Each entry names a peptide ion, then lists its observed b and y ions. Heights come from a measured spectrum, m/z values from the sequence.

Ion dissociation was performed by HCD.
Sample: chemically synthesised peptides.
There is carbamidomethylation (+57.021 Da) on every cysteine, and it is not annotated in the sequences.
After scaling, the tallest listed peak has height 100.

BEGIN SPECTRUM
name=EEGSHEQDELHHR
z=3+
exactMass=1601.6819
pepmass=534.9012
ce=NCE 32
m/z	Rel. Int. (%)	label
156.59	4	y2^2+
175.12	61	y1
225.12	67	y3^2+
259.09	11	b2
281.66	38	y4^2+
312.18	85	y2
316.11	1	b3
346.19	24	y5^2+
403.15	1	b4
403.70	8	y6^2+
449.24	99	y3
467.73	9	y7^2+
521.19	2	b9^2+
532.25	28	y8^2+
540.20	5	b5
562.32	38	y4
600.78	58	y9^2+
644.29	14	y10^2+
646.26	4	b11^2+
669.25	4	b6
672.81	100	y11^2+
691.36	17	y5
714.79	5	b12^2+
737.33	15	y12^2+
797.31	2	b7
806.39	17	y6
912.33	8	b8
934.45	12	y7
1041.38	9	b9
1063.49	13	y8
1154.46	5	b10
1291.52	1	b11
END SPECTRUM

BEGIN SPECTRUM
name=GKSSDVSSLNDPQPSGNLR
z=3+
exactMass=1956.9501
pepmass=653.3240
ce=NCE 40
m/z	Rel. Int. (%)	label
137.08	1	b3^2+
175.12	13	y1
186.12	9	b2
273.16	2	b3
288.20	2	y2
322.18	8	y6^2+
360.19	3	b4
434.74	2	y8^2+
459.27	6	y4
475.21	7	b5
546.30	18	y5
574.28	8	b6
643.35	100	y6
661.32	4	b7
742.38	3	y14^2+
748.35	4	b8
771.41	5	y7
868.46	18	y8
975.47	2	b10
1090.50	5	b11
END SPECTRUM

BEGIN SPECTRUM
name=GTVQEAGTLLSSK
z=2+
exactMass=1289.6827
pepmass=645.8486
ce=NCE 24
m/z	Rel. Int. (%)	label
147.11	5	y1
159.08	11	b2
234.14	17	y2
258.14	13	b3
321.18	59	y3
386.20	20	b4
388.73	2	y8^2+
434.26	23	y4
453.25	1	y9^2+
515.25	24	b5
517.28	55	y10^2+
547.34	15	y5
566.81	51	y11^2+
586.28	19	b6
617.34	2	y12^2+
643.30	3	b7
648.39	14	y6
705.41	87	y7
744.35	3	b8
776.45	97	y8
857.44	4	b9
905.49	100	y9
970.52	6	b10
1033.55	55	y10
1057.55	2	b11
1132.62	7	y11
1144.58	1	b12
END SPECTRUM

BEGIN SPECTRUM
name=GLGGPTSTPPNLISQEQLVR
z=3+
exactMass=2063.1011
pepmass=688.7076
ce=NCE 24
m/z	Rel. Int. (%)	label
171.11	11	b2
175.12	11	y1
228.13	2	b3
274.19	5	y2
285.16	3	b4
387.27	6	y3
430.24	11	y7^2+
483.26	5	b6
486.78	4	y8^2+
515.33	11	y4
644.37	19	y5
697.39	2	y12^2+
772.43	18	y6
859.46	100	y7
972.55	18	y8
979.48	3	b11
1085.63	3	y9
1092.57	5	b12
1296.73	2	y11
END SPECTRUM

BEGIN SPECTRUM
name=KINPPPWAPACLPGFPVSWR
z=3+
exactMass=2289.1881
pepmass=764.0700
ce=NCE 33
m/z	Rel. Int. (%)	label
175.12	7	y1
274.15	2	y4^2+
275.67	1	b5^2+
322.68	5	y5^2+
356.23	4	b3
396.21	3	y6^2+
448.23	4	y3
452.76	3	b8^2+
473.25	17	y8^2+
501.28	3	b9^2+
536.80	3	b10^2+
547.30	2	y4
616.82	3	b11^2+
644.35	34	y5
673.36	6	b12^2+
693.85	4	y12^2+
791.42	6	y6
833.47	6	b7
848.44	15	y7
904.50	28	b8
945.49	100	y8
1058.58	7	y9
1072.59	5	b10
1218.61	3	y10
1232.62	5	b11
1289.65	3	y11
1345.71	7	b12
1386.70	3	y12
END SPECTRUM

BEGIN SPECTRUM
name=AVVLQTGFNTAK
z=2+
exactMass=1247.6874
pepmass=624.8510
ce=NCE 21
m/z	Rel. Int. (%)	label
147.11	5	y1
171.11	52	b2
218.15	6	y2
270.18	100	b3
319.20	6	y3
383.27	41	b4
433.24	9	y4
433.72	13	y8^2+
490.26	30	y9^2+
511.32	20	b5
539.80	69	y10^2+
580.31	10	y5
589.33	4	y11^2+
612.37	18	b6
637.33	51	y6
669.39	3	b7
738.38	80	y7
816.46	3	b8
866.44	88	y8
930.50	2	b9
979.52	70	y9
1031.55	3	b10
1078.59	32	y10
1102.59	2	b11
END SPECTRUM

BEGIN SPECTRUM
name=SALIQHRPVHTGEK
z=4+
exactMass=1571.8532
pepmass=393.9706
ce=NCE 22
m/z	Rel. Int. (%)	label
147.11	2	y1
159.08	14	b2
217.62	1	y4^2+
272.16	2	b3
276.16	1	y2
286.15	1	y5^2+
308.51	1	y8^3+
333.18	1	y3
354.19	1	y9^3+
380.55	1	b10^3+
384.21	2	y7^2+
396.88	5	y10^3+
403.74	1	b7^2+
414.24	1	b11^3+
434.22	2	y4
434.57	30	y11^3+
462.26	2	y8^2+
472.27	100	y12^3+
476.26	1	b13^3+
495.95	19	y13^3+
501.80	1	b9^2+
530.79	12	y9^2+
570.33	1	b10^2+
571.28	1	y5
594.82	23	y10^2+
620.85	1	b11^2+
651.36	8	y11^2+
670.35	1	y6
707.90	1	y12^2+
767.40	1	y7
END SPECTRUM

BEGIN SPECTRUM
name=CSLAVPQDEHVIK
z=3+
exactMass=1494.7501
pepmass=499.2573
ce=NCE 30
m/z	Rel. Int. (%)	label
147.11	25	y1
248.07	18	b2
260.20	12	y2
359.27	2	y3
361.15	25	b3
370.70	2	y6^2+
432.19	25	b4
483.26	100	y8^2+
496.32	3	y4
531.26	11	b5
532.79	10	y9^2+
625.37	3	y5
740.39	21	y6
868.45	12	y7
965.51	39	y8
END SPECTRUM

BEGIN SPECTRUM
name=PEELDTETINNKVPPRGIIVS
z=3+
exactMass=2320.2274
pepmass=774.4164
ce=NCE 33
m/z	Rel. Int. (%)	label
106.05	1	y1
205.12	3	y2
227.10	28	b2
318.20	1	y3
356.15	25	b3
419.76	3	y8^2+
469.23	7	b4
584.26	10	b5
644.41	2	y6
647.39	1	y12^2+
685.30	2	b6
703.93	1	y13^2+
741.46	4	y7
742.37	4	b13^2+
754.45	2	y14^2+
814.35	5	b7
818.97	1	y15^2+
838.51	100	y8
869.50	4	y16^2+
915.39	4	b8
927.01	5	y17^2+
937.58	22	y9
983.55	4	y18^2+
1002.52	1	b18^2+
1028.48	2	b9
1048.07	6	y19^2+
1059.07	1	b19^2+
1065.68	5	y10
1108.60	1	b20^2+
1112.59	6	y20^2+
1142.52	2	b10
1179.72	3	y11
1256.56	1	b11
1293.76	5	y12
1384.66	1	b12
1406.85	1	y13
1483.73	1	b13
1507.90	1	y14
END SPECTRUM

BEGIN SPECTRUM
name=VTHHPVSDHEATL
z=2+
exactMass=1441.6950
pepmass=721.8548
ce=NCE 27
m/z	Rel. Int. (%)	label
233.15	8	y2
338.18	39	b3
475.24	62	b4
505.74	14	b9^2+
553.27	10	y10^2+
570.27	82	b10^2+
605.78	100	b11^2+
621.80	30	y11^2+
656.31	67	b12^2+
671.36	8	b6
672.32	14	y12^2+
772.35	8	y7
873.42	17	b8
968.47	75	y9
1010.48	9	b9
1105.53	30	y10
END SPECTRUM